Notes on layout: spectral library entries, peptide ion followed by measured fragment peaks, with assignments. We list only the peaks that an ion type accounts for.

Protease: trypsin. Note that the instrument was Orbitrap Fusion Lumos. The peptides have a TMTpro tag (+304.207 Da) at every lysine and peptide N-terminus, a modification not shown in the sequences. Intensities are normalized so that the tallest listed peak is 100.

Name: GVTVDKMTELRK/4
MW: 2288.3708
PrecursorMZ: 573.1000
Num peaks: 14
305.214 42 tag ion
360.756 100 y3²⁺
362.234 13 b1
433.309 10 a2
451.319 43 y1
461.305 27 b2
505.317 48 y7³⁺
562.351 33 b3
590.396 17 y2-NH3
604.878 35 b6²⁺
670.402 18 b7²⁺
776.445 58 b5
832.519 8 y4-NH3
1081.634 9 y6
Est. probability: 0.99

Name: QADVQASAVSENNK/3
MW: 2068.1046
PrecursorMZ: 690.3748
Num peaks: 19
305.214 20 tag ion
433.272 18 b1
451.319 26 y1
504.310 17 b2
565.363 18 y2
619.337 100 b3
662.378 40 y3-NH3
679.406 22 y3
774.405 45 y12-H2O²⁺
808.451 10 y4
846.466 21 b5
878.457 13 y5-NH3
895.478 38 y5
917.501 9 b6
986.525 7 b7-H2O
994.546 10 y6
1004.532 14 b7
1057.564 6 b8-H2O
1075.572 7 b8
Est. probability: 0.99

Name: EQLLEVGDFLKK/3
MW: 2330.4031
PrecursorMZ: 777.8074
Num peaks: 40
214.155 4 internal-QL-CO
242.150 4 internal-QL
243.133 4 internal-LE
305.214 33 tag ion
355.232 6 internal-QLL
406.261 12 a1
434.256 63 b1
442.315 16 y2²⁺
451.319 100 y1
484.277 5 internal-QLLE
498.854 8 y3²⁺
534.320 6 a2
562.314 63 b2
572.389 83 y4²⁺
629.902 13 y5²⁺
647.406 15 a3
658.416 23 y6²⁺
675.398 91 b3
707.949 18 y7²⁺
708.448 24 y7²⁺ M+1
772.134 29 precursor-NH3³⁺
788.482 60 b4
829.011 17 y9²⁺
883.621 33 y2
885.553 11 y10²⁺
889.532 7 a5
917.523 95 b5
941.057 25 b11²⁺
941.554 38 b11²⁺ M+1
949.581 14 y11²⁺
950.082 26 y11²⁺ M+1
996.704 16 y3
1016.593 48 b6
1188.640 52 b8
1315.819 46 y6
1335.709 13 b9
1414.890 20 y7
1448.796 13 b10
1543.931 19 y8
1657.020 11 y9
Est. probability: 0.99

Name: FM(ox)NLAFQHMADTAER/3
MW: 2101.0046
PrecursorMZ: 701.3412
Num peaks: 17
305.213 22 tag ion
424.290 17 a1
452.282 24 b1
465.707 33 y8²⁺
476.245 68 y4
599.318 18 b2
649.363 48 b3-CH4SO
662.309 47 y6
713.360 65 b3
793.348 100 y7
826.442 30 b4
833.481 31 b5-CH4SO
897.479 16 b5
930.407 66 y8
1058.463 30 y9
1205.532 21 y10
1206.542 23 y10 M+1
Est. probability: 0.99

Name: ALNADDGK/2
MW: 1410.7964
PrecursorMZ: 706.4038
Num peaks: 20
305.214 30 tag ion
348.256 14 a1
376.251 64 b1
433.309 13 y1-H2O
451.319 20 y1
461.339 7 a2
489.334 28 b2
508.340 100 y2
603.377 26 b3
623.367 45 y3
674.415 14 b4
697.400 13 precursor-H2O²⁺
697.895 16 precursor-NH3²⁺
738.395 16 y4
789.442 36 b5
809.429 21 y5
904.467 58 b6
923.470 28 y6
961.489 8 b7
1036.558 36 y7
Est. probability: 0.99